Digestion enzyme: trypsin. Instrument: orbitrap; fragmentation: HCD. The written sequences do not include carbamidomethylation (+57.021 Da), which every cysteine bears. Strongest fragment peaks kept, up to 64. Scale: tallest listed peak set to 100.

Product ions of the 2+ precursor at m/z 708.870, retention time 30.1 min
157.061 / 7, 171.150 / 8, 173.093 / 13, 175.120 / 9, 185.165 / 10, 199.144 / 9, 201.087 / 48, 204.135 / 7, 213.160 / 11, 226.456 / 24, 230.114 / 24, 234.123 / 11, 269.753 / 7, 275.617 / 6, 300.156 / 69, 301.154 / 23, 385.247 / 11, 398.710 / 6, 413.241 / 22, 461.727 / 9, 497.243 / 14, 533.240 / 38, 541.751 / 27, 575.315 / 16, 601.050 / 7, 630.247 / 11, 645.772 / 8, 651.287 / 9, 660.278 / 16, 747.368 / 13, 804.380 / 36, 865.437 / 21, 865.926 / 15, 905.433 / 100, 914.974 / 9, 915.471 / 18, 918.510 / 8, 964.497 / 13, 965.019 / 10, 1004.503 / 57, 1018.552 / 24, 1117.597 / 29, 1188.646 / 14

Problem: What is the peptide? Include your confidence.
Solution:
* AEVLVTGGDTELGR (0.99)

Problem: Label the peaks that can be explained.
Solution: a2 173.093, y1 175.120, int VL-CO 185.165, b2 201.087, int VL 213.160, b3 300.156, a4 385.247, b4 413.241, y5 575.315, y7 747.368, y8 804.380, y9 905.433, y10 1004.503, y11 1117.597

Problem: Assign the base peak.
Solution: The annotation at m/z 905.433 is y9, which stands for the last 9 residues (TGGDTELGR), charge 1+.

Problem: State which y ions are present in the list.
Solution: y1, y5, y7, y8, y9, y10 and y11.